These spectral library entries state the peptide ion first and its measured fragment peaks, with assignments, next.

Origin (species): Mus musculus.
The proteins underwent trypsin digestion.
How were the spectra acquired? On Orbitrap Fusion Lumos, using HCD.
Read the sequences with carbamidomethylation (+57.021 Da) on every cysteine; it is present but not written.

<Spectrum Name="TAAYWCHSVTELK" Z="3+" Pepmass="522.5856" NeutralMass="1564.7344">
<masses>120.081 129.065 129.102 130.066 130.087 136.076 142.338 142.351 145.097 147.113 149.044 157.133 159.091 173.092 174.304 175.118 178.053 178.268 185.128 207.113 210.024 211.145 224.063 230.848 233.165 244.130 256.164 260.197 267.115 284.052 299.063 300.063 301.059 375.237 417.036 418.035 458.244 458.529 490.284 514.290 557.367 571.333 580.285 591.287 661.818 676.386 697.340 718.402 732.847 751.396 782.340 783.369 789.432 807.338 813.444 860.470 973.481 974.460 1092.559 1159.565</masses>
<heights>16 4 16 5 7 15 4 5 45 19 8 71 12 27 4 6 23 23 49 7 8 5 6 5 9 7 24 8 11 5 14 24 24 6 5 16 24 5 8 8 10 14 17 6 13 7 36 35 9 11 7 8 39 8 10 100 14 6 6 7</heights>
<assignment>"" "" "y1-H2O" "" "y1-NH3" "imm Y" "" "" "a2" "y1" "" "" "imm W" "b2" "" "" "" "" "" "" "" "" "" "" "" "b3" "" "y2" "" "" "" "" "" "" "" "" "" "" "y4" "" "" "" "y9²⁺" "" "y10²⁺" "y6" "y11²⁺" "" "y12²⁺" "" "" "" "" "" "y7" "" "y8" "" "" "y9"</assignment>
</Spectrum>
Estimated probability: 0.99

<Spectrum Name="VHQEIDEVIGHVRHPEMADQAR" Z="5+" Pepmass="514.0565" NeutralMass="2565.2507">
<masses>120.080 129.102 136.076 147.113 157.134 166.061 172.072 175.119 178.258 185.164 201.123 210.026 217.081 220.108 227.102 229.119 233.623 237.135 245.077 246.156 281.161 290.166 326.180 335.134 344.145 365.194 374.213 418.694 423.162 459.210 464.253 466.239 477.229 494.235 501.913 534.278 539.607 539.941 560.280 572.633 572.963 573.306 579.334 605.797 607.321 609.640 615.644 620.319 622.306 635.315 642.642 648.651 653.986 691.323 692.318 722.348 723.854 752.366 808.907 820.368 821.361 851.394 913.324 917.420</masses>
<heights>16 17 11 10 13 13 17 19 22 12 18 10 19 13 15 11 14 52 38 17 17 43 10 18 13 35 34 10 11 42 11 9 12 100 30 9 59 69 24 23 32 23 42 21 18 24 28 10 10 16 10 10 71 27 11 19 27 92 49 12 10 12 12 23</heights>
<assignment>"" "" "" "" "" "" "" "y1" "" "" "int. ID-CO" "" "int. DE-CO" "" "int. PE" "int. ID" "" "b2" "int. DE" "y2" "" "" "" "" "int. DEV" "b3" "y3" "" "" "y8²⁺" "" "a4" "" "b4" "y13³⁺" "" "y14³⁺" "y14³⁺ iso1" "y5" "y15³⁺" "y15³⁺ iso1" "" "" "y10²⁺" "b5" "" "y16³⁺" "" "" "" "" "" "y17³⁺" "y6" "" "b6" "y12²⁺" "y13²⁺" "y14²⁺" "y7" "" "b7" "" "y8"</assignment>
</Spectrum>
Estimated probability: 0.99